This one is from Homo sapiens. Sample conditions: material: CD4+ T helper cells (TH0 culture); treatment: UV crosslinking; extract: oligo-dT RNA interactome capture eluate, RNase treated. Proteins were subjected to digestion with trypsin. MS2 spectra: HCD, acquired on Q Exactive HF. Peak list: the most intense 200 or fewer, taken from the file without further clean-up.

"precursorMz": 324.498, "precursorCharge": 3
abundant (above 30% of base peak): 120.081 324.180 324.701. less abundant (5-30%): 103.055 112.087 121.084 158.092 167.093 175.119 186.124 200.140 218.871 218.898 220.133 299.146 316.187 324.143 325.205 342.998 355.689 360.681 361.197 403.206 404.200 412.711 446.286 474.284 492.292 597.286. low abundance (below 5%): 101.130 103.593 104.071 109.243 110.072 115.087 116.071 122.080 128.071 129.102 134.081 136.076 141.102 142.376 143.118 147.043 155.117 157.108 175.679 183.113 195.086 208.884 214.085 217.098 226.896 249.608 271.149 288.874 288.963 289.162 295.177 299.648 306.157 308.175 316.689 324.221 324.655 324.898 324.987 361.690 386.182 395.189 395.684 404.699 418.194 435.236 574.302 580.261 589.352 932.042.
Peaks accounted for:
mz,ion
175.119,y1
289.162,y2
403.206,y3
597.286,y4
299.146,y4 2+
355.689,y5 2+
412.711,y6 2+
157.108,y1-H2O
158.092,y1-NH3
271.149,y2-H2O
386.182,y3-NH3
580.261,y4-NH3
404.200,y6-NH3 2+
308.175,int. IH(cam)
110.072,imm. H
112.087,imm. R-NH3
120.081,imm. F
121.084,imm. F M+1
299.648,y4 2+ M+1
404.699,y6-NH3 2+ M+1
Best hit: FNIH(cam)NNR
Estimated confidence: 90%
Close rivals: n/a
Formula: C41H62N16O12
Theoretical neutral mass: 970.4733 Da
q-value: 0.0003
From protein: Zinc finger RNA-binding protein (ZFR, Q96KR1)
Position in protein: 1042-1048
Taxon: Homo sapiens
Precursor neutral mass: 970.472 Da
Order taken from the database: none